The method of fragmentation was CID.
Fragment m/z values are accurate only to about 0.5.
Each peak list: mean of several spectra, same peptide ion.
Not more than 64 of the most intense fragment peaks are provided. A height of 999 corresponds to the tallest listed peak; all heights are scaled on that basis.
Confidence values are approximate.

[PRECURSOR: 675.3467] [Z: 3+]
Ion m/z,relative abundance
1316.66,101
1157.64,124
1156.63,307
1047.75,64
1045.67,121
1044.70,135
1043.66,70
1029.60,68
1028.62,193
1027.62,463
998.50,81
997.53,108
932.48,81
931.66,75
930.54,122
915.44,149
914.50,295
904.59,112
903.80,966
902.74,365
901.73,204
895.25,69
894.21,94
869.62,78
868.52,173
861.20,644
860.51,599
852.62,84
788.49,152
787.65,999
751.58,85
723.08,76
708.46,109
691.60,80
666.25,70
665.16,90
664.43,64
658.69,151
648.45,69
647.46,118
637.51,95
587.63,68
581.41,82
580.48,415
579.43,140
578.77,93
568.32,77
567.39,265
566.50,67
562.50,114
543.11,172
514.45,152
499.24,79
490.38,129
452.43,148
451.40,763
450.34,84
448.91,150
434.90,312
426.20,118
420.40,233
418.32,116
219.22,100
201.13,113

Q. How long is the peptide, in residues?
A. The peptide has 11 residues.

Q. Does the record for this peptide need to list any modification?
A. Yes, namely an iTRAQ 8-plex tag on the N-terminus, carbamidomethylation on C8 and an iTRAQ 8-plex tag on K11.

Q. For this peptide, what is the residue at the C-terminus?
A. That is lysine (K).

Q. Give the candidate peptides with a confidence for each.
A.
- [+304.2054]-DFPSYIEC[+57.0215]QEK[+304.2054] (confidence 0.99)

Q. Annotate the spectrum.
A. 420.40 b1 | 434.90 y4(2+) | 448.91 b5-18(2+) | 451.40 y1 | 452.43 y1 13C | 490.38 y5-18(2+) | 499.24 y5(2+) | 514.45 b6(2+) | 562.50 y2-18 | 567.39 b2 | 568.32 b2 13C | 578.77 b7(2+) | 580.48 y2 | 581.41 y2 13C | 637.51 y7(2+) | 664.43 b3 | 691.60 y3-17 | 708.46 y3 | 723.08 b9(2+) | 751.58 b4 | 787.65 b10(2+) | 868.52 y4 | 869.62 y4 13C | 914.50 b5 | 915.44 b5 13C | 997.53 y5 | 998.50 y5 13C | 1027.62 b6 | 1028.62 b6 13C | 1156.63 b7 | 1157.64 b7 13C | 1316.66 b8

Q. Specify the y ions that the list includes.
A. y1, y2, y3, y4, y5 and y7.